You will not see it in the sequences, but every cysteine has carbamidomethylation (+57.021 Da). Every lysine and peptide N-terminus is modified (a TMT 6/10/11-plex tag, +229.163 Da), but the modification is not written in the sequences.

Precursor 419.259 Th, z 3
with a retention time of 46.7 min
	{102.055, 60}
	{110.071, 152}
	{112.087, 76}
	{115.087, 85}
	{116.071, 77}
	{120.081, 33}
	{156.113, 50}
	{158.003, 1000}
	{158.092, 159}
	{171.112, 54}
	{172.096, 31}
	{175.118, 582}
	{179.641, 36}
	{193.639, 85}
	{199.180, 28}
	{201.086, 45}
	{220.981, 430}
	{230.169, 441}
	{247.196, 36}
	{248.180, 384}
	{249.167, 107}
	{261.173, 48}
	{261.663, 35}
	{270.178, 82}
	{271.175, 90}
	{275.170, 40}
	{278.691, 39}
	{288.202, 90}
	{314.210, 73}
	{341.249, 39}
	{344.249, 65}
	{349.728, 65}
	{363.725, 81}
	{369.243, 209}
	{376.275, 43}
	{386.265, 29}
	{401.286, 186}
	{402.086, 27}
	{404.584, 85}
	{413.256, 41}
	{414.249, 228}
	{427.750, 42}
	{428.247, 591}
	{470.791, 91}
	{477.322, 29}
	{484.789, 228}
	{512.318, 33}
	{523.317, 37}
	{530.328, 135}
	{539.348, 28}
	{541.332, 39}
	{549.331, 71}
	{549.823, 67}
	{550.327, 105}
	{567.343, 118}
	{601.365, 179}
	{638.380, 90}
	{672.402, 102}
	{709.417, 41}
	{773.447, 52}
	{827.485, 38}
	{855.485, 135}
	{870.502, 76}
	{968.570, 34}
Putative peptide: RPTAAELLR, probability 99%
Modifications: only the fixed ones | Molecular formula: C52[13C]4H99N16[15N]O15 | Monoisotopic mass: 1254.7611 Da | Matched intensity: 48% | Backbone bonds with an ion: 8 of 8 | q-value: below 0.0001 | Observed mass: 1254.755 Da | Stretches of unproven order: none
Fragment assignments:
102.055	E immonium
112.087	R-NH3 immonium
158.092	y1-NH3
175.118	y1
193.639	b1²⁺
201.086	internal-AE
230.169	tag ion
271.175	y2-NH3
288.202	y2
363.725	b5²⁺
401.286	y3
413.256	parent-H2O³⁺
428.247	b6²⁺
484.789	b7²⁺
512.318	y4-H2O
530.328	y4
541.332	b8²⁺
567.343	b3-NH3
601.365	y5
638.380	b4-NH3
672.402	y6
709.417	b5-NH3
773.447	y7
827.485	a6
855.485	b6
870.502	y8
968.570	b7

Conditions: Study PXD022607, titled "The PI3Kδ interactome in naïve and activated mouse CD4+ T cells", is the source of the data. Source organism: Mus musculus. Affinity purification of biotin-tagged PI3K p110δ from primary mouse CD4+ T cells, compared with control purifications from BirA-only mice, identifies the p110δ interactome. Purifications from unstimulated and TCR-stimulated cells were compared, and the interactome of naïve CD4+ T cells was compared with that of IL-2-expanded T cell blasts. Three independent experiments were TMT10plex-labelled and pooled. Enzyme used for proteolysis: trypsin. Run on Q Exactive Plus, fragmented with HCD.